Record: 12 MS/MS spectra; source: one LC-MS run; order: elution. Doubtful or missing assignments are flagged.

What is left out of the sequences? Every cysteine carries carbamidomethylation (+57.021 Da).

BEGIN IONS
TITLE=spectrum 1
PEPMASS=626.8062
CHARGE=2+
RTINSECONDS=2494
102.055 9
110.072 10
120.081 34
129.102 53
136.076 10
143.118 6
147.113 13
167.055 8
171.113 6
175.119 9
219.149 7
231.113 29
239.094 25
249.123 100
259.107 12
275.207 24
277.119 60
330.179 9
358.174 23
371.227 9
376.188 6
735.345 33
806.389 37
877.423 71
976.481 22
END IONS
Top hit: EFVAASDEEKK (0.99)
Theoretical neutral mass: 1251.5983 Da
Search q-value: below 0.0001
Explained peaks: a_1 at 102.06, imm. F at 120.08, y_1-H2O at 129.10, internal VA-CO at 143.12, y_1 at 147.11, internal VA at 171.11, a_2 at 249.12, b_2-H2O at 259.11, y_2 at 275.21, b_2 at 277.12, b_3-H2O at 358.17, b_3 at 376.19, y_6 at 735.35, y_7 at 806.39, y_8 at 877.42, y_9 at 976.48

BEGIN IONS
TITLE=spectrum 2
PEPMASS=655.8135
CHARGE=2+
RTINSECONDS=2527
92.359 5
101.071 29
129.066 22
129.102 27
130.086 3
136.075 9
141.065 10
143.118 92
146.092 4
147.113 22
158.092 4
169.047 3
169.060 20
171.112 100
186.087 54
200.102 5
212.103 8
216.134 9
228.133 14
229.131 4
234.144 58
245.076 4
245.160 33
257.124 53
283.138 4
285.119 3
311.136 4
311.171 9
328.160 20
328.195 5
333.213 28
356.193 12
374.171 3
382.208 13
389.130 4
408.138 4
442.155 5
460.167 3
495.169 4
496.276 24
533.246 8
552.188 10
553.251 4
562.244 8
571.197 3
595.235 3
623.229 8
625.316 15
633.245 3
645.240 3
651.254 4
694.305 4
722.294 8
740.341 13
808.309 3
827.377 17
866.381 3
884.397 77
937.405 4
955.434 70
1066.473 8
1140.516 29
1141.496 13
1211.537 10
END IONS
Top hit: VAGQAGSDEYVSK (0.99)
Theoretical neutral mass: 1309.6150 Da
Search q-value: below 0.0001
Explained peaks: imm. Q at 101.07, internal AG at 129.07, y_1-H2O at 129.10, y_1-NH3 at 130.09, imm. Y at 136.08, a_2 at 143.12, y_1 at 147.11, internal GQ-CO at 158.09, b_2 at 171.11, internal GQ at 186.09, internal QA at 200.10, y_2-H2O at 216.13, b_3 at 228.13, y_2 at 234.14, internal DE at 245.08, internal AGQ at 257.12, internal AGQA at 328.16, a_4 at 328.20, y_3 at 333.21, b_4 at 356.19, internal GSDE at 389.13, internal DEY at 408.14, internal SDEY at 495.17, y_4 at 496.28, y_10-H2O++ at 533.25, y_11-NH3++ at 562.24, y_5 at 625.32, y_6 at 740.34, y_7 at 827.38, y_8-H2O at 866.38, y_8 at 884.40, y_9 at 955.43, y_10-NH3 at 1066.47, y_11 at 1140.52

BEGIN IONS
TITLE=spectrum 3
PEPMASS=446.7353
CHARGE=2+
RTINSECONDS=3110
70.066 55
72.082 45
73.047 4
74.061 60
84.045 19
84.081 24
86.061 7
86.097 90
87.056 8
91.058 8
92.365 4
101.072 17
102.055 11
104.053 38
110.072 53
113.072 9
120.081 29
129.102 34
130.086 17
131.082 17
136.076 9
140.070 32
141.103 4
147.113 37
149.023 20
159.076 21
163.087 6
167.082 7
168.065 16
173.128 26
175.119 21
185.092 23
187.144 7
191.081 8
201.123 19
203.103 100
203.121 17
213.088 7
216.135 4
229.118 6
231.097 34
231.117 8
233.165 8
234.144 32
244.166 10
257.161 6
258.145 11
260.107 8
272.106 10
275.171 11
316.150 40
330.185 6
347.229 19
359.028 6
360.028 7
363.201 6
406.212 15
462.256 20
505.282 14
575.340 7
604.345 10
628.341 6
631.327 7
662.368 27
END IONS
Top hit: TESIDLSK (0.99)
Theoretical neutral mass: 891.4549 Da
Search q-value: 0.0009
Explained peaks: a_1 at 74.06, imm. E-H2O at 84.05, imm. K-NH3 at 84.08, imm. L/I at 86.10, imm. E at 102.06, y_1-H2O at 129.10, y_1-NH3 at 130.09, y_1 at 147.11, a_2 at 203.10, b_2-H2O at 213.09, y_2-H2O at 216.14, b_2 at 231.10, y_2 at 234.14, internal SID at 316.15, y_3 at 347.23, y_4 at 462.26, y_5 at 575.34, y_6 at 662.37

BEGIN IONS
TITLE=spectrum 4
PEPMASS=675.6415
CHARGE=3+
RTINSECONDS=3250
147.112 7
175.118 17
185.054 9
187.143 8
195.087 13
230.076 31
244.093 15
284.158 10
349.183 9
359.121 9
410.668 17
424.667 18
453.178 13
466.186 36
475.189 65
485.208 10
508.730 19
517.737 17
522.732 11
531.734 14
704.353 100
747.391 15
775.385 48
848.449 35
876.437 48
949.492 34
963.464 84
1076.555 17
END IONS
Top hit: DNEGHGTHTLSTAGGNMVAR (0.90)
Theoretical neutral mass: 2023.9130 Da
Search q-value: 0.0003
Explained peaks: y_1 at 175.12, internal GH at 195.09, b_2 at 230.08, internal NE at 244.09, b_3 at 359.12, b_8++ at 424.67, b_9-H2O++ at 466.19, b_9++ at 475.19, b_10-H2O++ at 522.73, b_10++ at 531.73, y_7 at 704.35, y_8 at 775.39, y_9 at 876.44, y_10 at 963.46, y_11 at 1076.56

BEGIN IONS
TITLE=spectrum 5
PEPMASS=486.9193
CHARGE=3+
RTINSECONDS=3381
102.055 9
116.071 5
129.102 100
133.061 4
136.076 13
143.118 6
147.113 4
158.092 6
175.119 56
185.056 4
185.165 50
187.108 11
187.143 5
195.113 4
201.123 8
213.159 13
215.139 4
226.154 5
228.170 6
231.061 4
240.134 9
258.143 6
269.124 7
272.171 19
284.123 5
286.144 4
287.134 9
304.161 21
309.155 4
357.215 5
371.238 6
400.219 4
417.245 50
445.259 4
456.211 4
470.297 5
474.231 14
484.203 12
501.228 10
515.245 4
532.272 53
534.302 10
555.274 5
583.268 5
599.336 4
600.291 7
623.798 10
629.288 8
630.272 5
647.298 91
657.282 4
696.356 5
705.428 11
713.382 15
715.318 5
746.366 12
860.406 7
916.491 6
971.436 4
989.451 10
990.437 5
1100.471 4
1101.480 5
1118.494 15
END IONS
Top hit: IVKEENVDDIER (0.99)
Theoretical neutral mass: 1457.7362 Da
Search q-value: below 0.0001
Explained peaks: imm. E at 102.06, y_1-NH3 at 158.09, y_1 at 175.12, a_2 at 185.17, b_2 at 213.16, internal VK at 228.17, internal DD at 231.06, internal KE-H2O at 240.13, internal KE at 258.14, y_2-NH3 at 287.13, y_2 at 304.16, internal VKE at 357.22, y_3-NH3 at 400.22, y_3 at 417.25, b_4 at 470.30, internal KEEN at 501.23, y_4-NH3 at 515.25, y_4 at 532.27, b_5 at 599.34, y_10++ at 623.80, y_5-H2O at 629.29, y_5-NH3 at 630.27, y_5 at 647.30, b_6-NH3 at 696.36, b_6 at 713.38, y_6 at 746.37, y_7 at 860.41, y_8-H2O at 971.44, y_8 at 989.45, y_9 at 1118.49

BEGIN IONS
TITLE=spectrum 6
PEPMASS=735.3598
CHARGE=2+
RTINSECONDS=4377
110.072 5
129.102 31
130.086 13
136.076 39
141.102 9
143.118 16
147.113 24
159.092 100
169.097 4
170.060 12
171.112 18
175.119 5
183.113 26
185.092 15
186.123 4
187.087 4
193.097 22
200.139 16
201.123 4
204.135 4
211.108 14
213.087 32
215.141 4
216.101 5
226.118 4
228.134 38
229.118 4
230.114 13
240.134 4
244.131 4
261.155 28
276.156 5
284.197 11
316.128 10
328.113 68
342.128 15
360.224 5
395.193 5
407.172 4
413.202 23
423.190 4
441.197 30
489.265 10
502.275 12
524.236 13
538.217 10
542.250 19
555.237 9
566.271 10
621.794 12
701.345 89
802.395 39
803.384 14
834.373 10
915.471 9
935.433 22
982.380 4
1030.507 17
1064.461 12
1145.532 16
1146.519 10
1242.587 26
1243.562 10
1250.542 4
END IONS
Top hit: INPDDLTPDEVNK (0.99)
Theoretical neutral mass: 1468.7046 Da
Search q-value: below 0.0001
From protein: Formate--tetrahydrofolate ligase (LOC100782213, I1LFG6)
Protein positions: 206-218
Explained peaks: y_1-H2O at 129.10, y_1-NH3 at 130.09, y_1 at 147.11, a_2 at 200.14, b_2-NH3 at 211.11, b_2 at 228.13, y_2-NH3 at 244.13, y_2 at 261.16, internal PDD at 328.11, internal PDE at 342.13, y_3 at 360.22, b_4-NH3 at 423.19, internal PDDL at 441.20, y_4 at 489.27, b_5-NH3 at 538.22, b_5 at 555.24, y_11++ at 621.79, y_6 at 701.35, y_7 at 802.40, y_8 at 915.47, y_9 at 1030.51, y_10 at 1145.53, y_11 at 1242.59

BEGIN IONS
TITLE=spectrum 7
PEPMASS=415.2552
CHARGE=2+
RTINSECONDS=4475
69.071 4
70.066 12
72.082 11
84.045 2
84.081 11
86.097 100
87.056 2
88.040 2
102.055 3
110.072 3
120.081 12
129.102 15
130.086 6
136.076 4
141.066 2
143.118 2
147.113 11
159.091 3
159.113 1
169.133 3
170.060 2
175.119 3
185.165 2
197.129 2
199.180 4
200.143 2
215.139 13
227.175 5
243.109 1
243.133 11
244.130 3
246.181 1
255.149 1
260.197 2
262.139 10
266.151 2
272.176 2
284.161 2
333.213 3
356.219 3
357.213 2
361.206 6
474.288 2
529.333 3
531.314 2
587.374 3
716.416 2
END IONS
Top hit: IELLVDK (0.98)
Theoretical neutral mass: 828.4957 Da
Explained peaks: imm. V at 72.08, imm. E-H2O at 84.05, imm. K-NH3 at 84.08, imm. L/I at 86.10, imm. D at 88.04, imm. E at 102.06, y_1-H2O at 129.10, y_1-NH3 at 130.09, y_1 at 147.11, internal LL-CO at 199.18, a_2 at 215.14, internal LL at 227.18, b_2 at 243.13, y_2-H2O at 244.13, y_2 at 262.14, b_3 at 356.22, y_3 at 361.21, y_4 at 474.29, y_5 at 587.37, y_6 at 716.42

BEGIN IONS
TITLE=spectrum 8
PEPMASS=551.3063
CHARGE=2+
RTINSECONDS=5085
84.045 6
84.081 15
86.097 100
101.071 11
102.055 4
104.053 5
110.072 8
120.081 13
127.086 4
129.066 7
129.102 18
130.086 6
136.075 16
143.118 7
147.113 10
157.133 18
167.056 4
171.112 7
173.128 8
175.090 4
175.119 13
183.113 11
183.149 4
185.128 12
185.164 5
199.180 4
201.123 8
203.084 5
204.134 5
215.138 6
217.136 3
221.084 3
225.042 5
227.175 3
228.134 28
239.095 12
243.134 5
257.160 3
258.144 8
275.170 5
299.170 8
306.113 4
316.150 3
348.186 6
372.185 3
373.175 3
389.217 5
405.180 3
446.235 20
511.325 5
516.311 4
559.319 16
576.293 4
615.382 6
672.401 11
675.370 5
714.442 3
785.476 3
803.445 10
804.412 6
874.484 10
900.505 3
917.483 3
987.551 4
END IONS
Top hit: GAVAMLLGNQK (0.99)
Theoretical neutral mass: 1100.6012 Da
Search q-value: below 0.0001
From protein: Subtilisin-like protease (LOC100813564, A0A368UGN4)
Protein positions: 458-468
Explained peaks: imm. Q-NH3 at 84.05, imm. K-NH3 at 84.08, imm. L/I at 86.10, a_2 at 101.07, imm. M at 104.05, b_2 at 129.07, y_1-H2O at 129.10, y_1-NH3 at 130.09, internal AV-CO at 143.12, y_1 at 147.11, internal AV at 171.11, internal AM-CO at 175.09, internal LL-CO at 199.18, internal AM at 203.08, internal LL at 227.18, b_3 at 228.13, y_2-H2O at 257.16, y_2-NH3 at 258.14, y_2 at 275.17, b_4 at 299.17, y_3-NH3 at 372.19, y_3 at 389.22, y_4 at 446.24, y_5 at 559.32, y_6 at 672.40, y_7 at 803.45, y_8 at 874.48

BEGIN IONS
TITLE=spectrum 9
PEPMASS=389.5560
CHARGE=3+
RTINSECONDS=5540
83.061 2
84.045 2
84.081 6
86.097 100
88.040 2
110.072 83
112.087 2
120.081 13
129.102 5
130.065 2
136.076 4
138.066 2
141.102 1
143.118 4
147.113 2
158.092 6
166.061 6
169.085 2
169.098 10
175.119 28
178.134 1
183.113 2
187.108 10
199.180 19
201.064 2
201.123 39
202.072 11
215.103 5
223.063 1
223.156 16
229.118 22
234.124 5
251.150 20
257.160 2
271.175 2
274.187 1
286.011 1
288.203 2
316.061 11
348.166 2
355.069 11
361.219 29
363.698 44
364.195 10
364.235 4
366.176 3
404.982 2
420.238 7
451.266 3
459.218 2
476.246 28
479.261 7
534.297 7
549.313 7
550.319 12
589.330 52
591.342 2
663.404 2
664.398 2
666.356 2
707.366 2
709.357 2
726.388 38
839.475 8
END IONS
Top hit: VDLLHLDSVR (0.99)
Theoretical neutral mass: 1165.6455 Da
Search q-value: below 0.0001
Explained peaks: imm. L/I at 86.10, imm. D at 88.04, imm. H at 110.07, imm. R-NH3 at 112.09, y_1-NH3 at 158.09, y_1 at 175.12, a_2 at 187.11, internal DL-CO at 201.12, b_2 at 215.10, internal LH-CO at 223.16, internal DL at 229.12, internal LH at 251.15, y_2-NH3 at 257.16, y_2 at 274.19, y_3 at 361.22, y_6++ at 363.70, internal LLH at 364.24, internal HLD at 366.18, y_7++ at 420.24, y_4-NH3 at 459.22, y_4 at 476.25, internal DLLH at 479.26, y_9++ at 534.30, y_5 at 589.33, y_6-NH3 at 709.36, y_6 at 726.39, y_7 at 839.48

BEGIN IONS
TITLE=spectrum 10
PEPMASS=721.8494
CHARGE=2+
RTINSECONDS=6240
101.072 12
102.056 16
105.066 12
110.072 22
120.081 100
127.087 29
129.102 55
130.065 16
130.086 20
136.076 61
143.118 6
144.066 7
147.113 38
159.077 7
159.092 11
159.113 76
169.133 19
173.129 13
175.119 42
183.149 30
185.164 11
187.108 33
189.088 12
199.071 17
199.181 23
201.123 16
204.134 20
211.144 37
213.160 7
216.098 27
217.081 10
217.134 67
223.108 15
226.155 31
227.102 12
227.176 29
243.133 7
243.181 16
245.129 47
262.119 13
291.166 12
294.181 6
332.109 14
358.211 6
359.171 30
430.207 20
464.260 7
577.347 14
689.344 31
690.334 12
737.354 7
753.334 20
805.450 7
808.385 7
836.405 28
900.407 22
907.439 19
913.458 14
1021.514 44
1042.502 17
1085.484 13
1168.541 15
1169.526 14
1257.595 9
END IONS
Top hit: LPFNAFGTM(ox)AMAR (0.55); or LPFNAFGTMAM(ox)AR (0.35)
Explained peaks (first sequence): imm. F at 120.08, y_1 at 175.12, a_2 at 183.15, b_2 at 211.14, b_3 at 358.21, y_7-CH4SO at 689.34, y_7 at 753.33, y_8-CH4SO at 836.41, y_8 at 900.41, y_9-CH4SO at 907.44, y_10 at 1085.48

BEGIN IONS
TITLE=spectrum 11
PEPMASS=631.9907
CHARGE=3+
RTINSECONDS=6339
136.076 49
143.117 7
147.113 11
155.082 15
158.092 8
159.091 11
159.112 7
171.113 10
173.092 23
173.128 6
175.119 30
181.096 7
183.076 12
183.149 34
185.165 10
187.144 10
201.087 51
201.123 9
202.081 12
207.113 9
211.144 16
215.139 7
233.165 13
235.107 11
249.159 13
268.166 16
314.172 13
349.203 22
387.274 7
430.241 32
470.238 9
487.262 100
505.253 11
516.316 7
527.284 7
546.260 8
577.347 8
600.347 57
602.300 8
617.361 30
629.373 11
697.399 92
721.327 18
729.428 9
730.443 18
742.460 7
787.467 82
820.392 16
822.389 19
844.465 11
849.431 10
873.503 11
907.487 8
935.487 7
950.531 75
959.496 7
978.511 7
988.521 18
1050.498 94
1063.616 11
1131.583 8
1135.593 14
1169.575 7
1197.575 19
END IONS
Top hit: SNFRPYGIDFPLGPTGR (0.99)
Theoretical neutral mass: 1892.9533 Da
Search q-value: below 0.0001
Explained peaks: imm. Y at 136.08, internal GI-CO at 143.12, internal GP at 155.08, y_1-NH3 at 158.09, internal GI at 171.11, y_1 at 175.12, internal PL-CO at 183.15, b_2 at 202.08, y_4-NH3++ at 207.11, internal PL at 211.14, internal PLG at 268.17, y_7++ at 349.20, y_4 at 430.24, y_5-NH3 at 470.24, y_5 at 487.26, b_4 at 505.25, internal PYGID at 546.26, y_6 at 600.35, b_5 at 602.30, y_7 at 697.40, b_7 at 822.39, y_8 at 844.47, y_9 at 959.50, b_9 at 1050.50, a_10 at 1169.58, b_10 at 1197.58

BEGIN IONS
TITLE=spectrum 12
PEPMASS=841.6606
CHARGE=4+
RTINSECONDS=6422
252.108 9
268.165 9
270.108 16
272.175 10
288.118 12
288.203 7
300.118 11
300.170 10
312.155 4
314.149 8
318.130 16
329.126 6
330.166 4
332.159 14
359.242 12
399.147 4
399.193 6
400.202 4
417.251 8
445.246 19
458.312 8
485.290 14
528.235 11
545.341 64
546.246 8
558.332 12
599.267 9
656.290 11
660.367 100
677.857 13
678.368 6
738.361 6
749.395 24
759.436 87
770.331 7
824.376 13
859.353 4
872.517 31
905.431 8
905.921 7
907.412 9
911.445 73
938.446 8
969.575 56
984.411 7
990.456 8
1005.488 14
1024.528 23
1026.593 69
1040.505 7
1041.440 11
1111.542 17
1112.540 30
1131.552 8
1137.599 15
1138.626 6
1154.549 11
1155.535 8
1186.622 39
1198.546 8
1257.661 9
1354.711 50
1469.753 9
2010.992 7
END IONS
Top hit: AESETVEMLIHNPGKEEDPACGPLVDSVALR (0.99)
Theoretical neutral mass: 3362.6123 Da
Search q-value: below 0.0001
From protein: DUF642 domain-containing protein (LOC100813910, I1MWQ0)
Protein positions: 152-182
Explained peaks: internal HN at 252.11, internal GPL at 268.17, b_3-H2O at 270.11, b_3 at 288.12, y_2 at 288.20, internal SET-H2O at 300.12, internal ETV-H2O at 312.16, internal SET at 318.13, internal PAC at 329.13, internal ETV at 330.17, y_3 at 359.24, b_4-H2O at 399.15, y_4 at 458.31, y_9++ at 485.29, y_5 at 545.34, b_6-H2O at 599.27, internal PGKEED at 656.29, y_6 at 660.37, y_13++ at 677.86, y_7 at 759.44, b_8-H2O at 859.35, y_8 at 872.52, y_9 at 969.58, b_9 at 990.46, y_19++ at 1005.49, y_10 at 1026.59, y_11 at 1186.62, y_12 at 1257.66, y_13 at 1354.71, y_14 at 1469.75

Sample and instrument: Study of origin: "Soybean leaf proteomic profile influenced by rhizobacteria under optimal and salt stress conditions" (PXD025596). This one is from Glycine max. The sample: material: leaf; setting: growth chamber, vermiculite; time: 28 days after planting. Cleavage enzyme: trypsin. Tandem mass spectra were obtained on Q Exactive HF.